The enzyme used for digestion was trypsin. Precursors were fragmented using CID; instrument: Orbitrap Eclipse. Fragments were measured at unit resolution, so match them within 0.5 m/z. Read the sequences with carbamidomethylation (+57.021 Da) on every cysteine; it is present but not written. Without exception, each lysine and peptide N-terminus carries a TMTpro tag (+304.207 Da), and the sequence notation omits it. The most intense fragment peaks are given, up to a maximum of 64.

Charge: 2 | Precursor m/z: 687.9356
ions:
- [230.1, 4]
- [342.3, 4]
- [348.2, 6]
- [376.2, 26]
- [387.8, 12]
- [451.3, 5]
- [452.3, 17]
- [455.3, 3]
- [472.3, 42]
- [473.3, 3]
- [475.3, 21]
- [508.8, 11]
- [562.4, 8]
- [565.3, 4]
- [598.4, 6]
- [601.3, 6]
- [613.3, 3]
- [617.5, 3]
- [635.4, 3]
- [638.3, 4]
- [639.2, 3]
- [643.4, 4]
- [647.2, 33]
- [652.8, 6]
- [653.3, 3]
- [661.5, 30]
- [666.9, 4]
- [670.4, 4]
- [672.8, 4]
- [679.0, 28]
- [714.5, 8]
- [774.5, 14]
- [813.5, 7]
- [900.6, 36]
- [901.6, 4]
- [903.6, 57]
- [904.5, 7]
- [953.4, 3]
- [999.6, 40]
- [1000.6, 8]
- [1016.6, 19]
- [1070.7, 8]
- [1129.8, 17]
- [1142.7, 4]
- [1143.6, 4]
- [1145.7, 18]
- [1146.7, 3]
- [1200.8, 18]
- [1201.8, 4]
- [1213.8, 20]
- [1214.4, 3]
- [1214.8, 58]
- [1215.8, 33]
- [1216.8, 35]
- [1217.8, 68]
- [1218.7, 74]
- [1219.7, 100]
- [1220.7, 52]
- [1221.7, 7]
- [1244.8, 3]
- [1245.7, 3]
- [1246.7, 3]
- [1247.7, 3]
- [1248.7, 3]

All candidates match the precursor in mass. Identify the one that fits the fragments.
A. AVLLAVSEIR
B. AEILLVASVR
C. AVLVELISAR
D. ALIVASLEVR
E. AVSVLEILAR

AVSVLEILAR, listed as E.

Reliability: confident
Marked peaks: 342.3 -> y3-17 | 348.2 -> a1 | 376.2 -> b1 | 455.3 -> y4-17 | 472.3 -> y4 | 473.3 -> y4 13C | 475.3 -> b2 | 562.4 -> b3 | 601.3 -> y5 | 643.4 -> b4-18 | 661.5 -> b4 | 679.0 -> precursor-18^2 | 714.5 -> y6 | 774.5 -> b5 | 813.5 -> y7 | 900.6 -> y8 | 901.6 -> y8 13C | 903.6 -> b6 | 904.5 -> b6 13C | 999.6 -> y9 | 1000.6 -> y9 13C | 1016.6 -> b7 | 1129.8 -> b8 | 1200.8 -> b9 | 1201.8 -> b9 13C